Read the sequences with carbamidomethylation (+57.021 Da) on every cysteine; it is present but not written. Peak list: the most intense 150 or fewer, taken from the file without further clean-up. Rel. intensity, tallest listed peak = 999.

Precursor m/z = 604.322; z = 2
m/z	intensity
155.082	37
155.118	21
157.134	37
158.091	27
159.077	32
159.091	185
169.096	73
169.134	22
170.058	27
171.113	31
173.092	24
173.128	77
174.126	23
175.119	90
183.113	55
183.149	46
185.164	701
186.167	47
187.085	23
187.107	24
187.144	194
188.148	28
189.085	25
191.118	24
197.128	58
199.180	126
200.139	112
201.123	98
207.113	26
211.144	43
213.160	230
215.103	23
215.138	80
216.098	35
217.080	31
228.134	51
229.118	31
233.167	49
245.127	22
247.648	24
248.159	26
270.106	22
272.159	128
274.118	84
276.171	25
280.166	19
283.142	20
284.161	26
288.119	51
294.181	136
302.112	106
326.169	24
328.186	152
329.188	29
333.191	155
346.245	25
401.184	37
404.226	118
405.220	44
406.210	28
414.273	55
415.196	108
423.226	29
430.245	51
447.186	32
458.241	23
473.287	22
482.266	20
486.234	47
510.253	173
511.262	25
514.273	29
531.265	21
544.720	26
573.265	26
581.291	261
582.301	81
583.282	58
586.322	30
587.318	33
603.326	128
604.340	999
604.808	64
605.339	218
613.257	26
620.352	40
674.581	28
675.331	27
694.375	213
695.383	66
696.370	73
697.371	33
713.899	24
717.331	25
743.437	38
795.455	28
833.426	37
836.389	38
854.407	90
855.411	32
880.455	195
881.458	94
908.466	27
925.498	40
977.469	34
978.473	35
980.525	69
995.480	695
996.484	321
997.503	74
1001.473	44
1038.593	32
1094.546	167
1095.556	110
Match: unidentified
Measured neutral mass: 1206.629 Da

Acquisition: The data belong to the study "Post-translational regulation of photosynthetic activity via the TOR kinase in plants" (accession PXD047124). The sample material stems from Nicotiana benthamiana. Experimental condition: material: leaf; treatment: biotin labelling; time: 2 h; extract: streptavidin enrichment of biotinylated proteins. Proteolytic enzyme: trypsin. Precursors were fragmented using HCD; instrument: Q Exactive.